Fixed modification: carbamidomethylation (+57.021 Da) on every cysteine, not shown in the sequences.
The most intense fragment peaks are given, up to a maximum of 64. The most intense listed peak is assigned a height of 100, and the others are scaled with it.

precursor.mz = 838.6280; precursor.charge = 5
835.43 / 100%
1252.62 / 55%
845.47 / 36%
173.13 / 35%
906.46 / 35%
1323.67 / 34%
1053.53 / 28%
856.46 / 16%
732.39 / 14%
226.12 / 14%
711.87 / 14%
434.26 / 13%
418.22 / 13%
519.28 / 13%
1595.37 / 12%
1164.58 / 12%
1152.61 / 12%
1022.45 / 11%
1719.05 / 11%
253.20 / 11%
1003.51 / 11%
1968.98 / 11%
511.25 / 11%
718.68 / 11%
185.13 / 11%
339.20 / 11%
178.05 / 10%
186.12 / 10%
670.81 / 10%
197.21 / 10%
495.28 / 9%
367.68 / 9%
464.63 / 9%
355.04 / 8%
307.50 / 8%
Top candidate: EQPQHFSTLLAAVVEATLDGVLEGEGPFTVFAPSNAAFTK, tentative
Measured neutral mass: 4188.104 Da
What each peak is:
835.43 / 100% "y8"
1252.62 / 55% "b11"
845.47 / 36% "unassigned"
173.13 / 35% "unassigned"
906.46 / 35% "y9"
1323.67 / 34% "b12"
1053.53 / 28% "y10"
856.46 / 16% "unassigned"
732.39 / 14% "unassigned"
226.12 / 14% "internal-QP"
711.87 / 14% "b13(2+)"
434.26 / 13% "unassigned"
418.22 / 13% "y8(2+)"
519.28 / 13% "unassigned"
1595.37 / 12% "unassigned"
1164.58 / 12% "unassigned"
1152.61 / 12% "unassigned"
1022.45 / 11% "unassigned"
1719.05 / 11% "unassigned"
253.20 / 11% "unassigned"
1003.51 / 11% "unassigned"
1968.98 / 11% "unassigned"
511.25 / 11% "unassigned"
718.68 / 11% "unassigned"
185.13 / 11% "internal-LA"
339.20 / 11% "unassigned"
178.05 / 10% "unassigned"
186.12 / 10% "unassigned"
670.81 / 10% "unassigned"
197.21 / 10% "unassigned"
495.28 / 9% "unassigned"
367.68 / 9% "unassigned"
464.63 / 9% "unassigned"
355.04 / 8% "unassigned"
307.50 / 8% "unassigned"

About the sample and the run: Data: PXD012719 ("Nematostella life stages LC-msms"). The specimen is from Nematostella vectensis. The study compares proteomes, especially toxin abundances, across life stages of the sea anemone Nematostella vectensis. Unfertilized eggs (4 replicates) were re-run separately from other stages to avoid carry-over of abundant adult toxins, and one adult female sample was re-run for comparability with the earlier dataset. Protease used: trypsin. Spectra from Q Exactive. Peaks come from MaxQuant's processed lists, in which most multiply charged fragments are given as 1+.